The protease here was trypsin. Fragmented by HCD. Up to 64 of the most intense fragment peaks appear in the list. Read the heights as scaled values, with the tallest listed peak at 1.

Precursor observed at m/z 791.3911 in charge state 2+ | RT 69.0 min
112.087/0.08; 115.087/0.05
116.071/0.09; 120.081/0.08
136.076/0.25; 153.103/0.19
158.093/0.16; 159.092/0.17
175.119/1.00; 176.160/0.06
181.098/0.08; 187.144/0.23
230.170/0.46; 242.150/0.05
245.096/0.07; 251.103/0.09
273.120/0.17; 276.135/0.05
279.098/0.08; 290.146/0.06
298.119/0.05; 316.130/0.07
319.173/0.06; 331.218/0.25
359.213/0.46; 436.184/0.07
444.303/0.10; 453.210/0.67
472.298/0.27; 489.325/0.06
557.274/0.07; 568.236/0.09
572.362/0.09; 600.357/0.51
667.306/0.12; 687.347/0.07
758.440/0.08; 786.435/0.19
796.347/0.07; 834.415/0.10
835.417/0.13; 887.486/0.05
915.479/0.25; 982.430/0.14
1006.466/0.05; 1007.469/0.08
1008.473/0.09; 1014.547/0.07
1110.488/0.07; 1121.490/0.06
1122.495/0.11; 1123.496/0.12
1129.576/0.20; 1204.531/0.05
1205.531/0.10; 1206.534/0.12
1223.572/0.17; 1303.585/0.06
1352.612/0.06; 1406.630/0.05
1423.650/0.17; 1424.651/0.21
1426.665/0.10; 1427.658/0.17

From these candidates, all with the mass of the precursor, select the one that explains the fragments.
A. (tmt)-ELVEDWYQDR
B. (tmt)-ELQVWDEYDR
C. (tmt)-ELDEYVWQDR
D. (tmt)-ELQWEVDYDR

Choose D, (tmt)-ELQWEVDYDR.

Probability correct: 0.99
Matched peaks: 112.087 [immonium R-NH3] | 136.076 [immonium Y] | 158.093 [y1-NH3] | 159.092 [immonium W] | 175.119 [y1] | 230.170 [whole tag] | 242.150 [int(LQ)] | 251.103 [int(DY-CO)] | 273.120 [y2-NH3] | 279.098 [int(DY)] | 290.146 [y2] | 298.119 [int(WE-H2O)] | 316.130 [int(WE)] | 331.218 [a1] | 359.213 [b1] | 436.184 [y3-NH3] | 444.303 [a2] | 453.210 [y3] | 472.298 [b2] | 557.274 [int(LQWE)] | 568.236 [y4] | 572.362 [a3] | 600.357 [b3] | 667.306 [y5] | 758.440 [a4] | 786.435 [b4] | 796.347 [y6] | 887.486 [a5] | 915.479 [b5] | 982.430 [y7] | 1014.547 [b6] | 1110.488 [y8] | 1129.576 [b7] | 1223.572 [y9]